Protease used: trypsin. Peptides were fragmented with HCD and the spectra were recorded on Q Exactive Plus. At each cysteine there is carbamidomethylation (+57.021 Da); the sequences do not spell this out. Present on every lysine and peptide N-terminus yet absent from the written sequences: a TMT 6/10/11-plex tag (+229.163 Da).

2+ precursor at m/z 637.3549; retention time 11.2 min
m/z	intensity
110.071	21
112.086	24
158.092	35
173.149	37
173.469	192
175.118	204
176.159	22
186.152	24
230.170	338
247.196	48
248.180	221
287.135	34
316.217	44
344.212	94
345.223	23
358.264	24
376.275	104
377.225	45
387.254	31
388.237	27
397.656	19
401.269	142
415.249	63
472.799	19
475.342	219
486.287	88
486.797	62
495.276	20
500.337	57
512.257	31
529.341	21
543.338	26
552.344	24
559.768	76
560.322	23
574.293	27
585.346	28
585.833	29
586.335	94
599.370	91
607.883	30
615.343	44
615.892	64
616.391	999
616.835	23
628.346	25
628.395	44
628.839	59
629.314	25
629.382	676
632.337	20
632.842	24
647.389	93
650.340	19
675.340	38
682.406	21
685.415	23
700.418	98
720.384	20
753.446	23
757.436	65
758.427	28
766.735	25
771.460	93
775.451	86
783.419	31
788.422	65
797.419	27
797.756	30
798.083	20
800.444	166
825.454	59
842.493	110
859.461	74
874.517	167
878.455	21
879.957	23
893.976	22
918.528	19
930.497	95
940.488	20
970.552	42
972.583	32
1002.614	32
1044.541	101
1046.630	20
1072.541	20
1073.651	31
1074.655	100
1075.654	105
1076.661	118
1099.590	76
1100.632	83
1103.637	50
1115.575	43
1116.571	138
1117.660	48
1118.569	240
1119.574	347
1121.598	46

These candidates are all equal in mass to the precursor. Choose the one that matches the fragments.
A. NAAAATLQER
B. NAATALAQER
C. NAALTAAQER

NAALTAAQER, option C. Matched b and y ions stand at 10 for A, 11 for B and 15 for C.

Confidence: 0.99
Assigned peaks: 175.118 = y(1), 574.293 = y(5), 675.340 = y(6), 788.422 = y(7), 859.461 = y(8), 930.497 = y(9), 344.212 = b(1), 415.249 = b(2), 486.287 = b(3), 599.370 = b(4), 700.418 = b(5), 771.460 = b(6), 842.493 = b(7), 970.552 = b(8), 1099.590 = b(9), 158.092 = y(1)-17, 287.135 = y(2)-17, 682.406 = b(5)-18, 753.446 = b(6)-18, 316.217 = a(1), 387.254 = a(2), 628.346 = precursor-18^2, 628.839 = precursor-17^2, 112.086 = immonium R-17, 230.170 = intact tag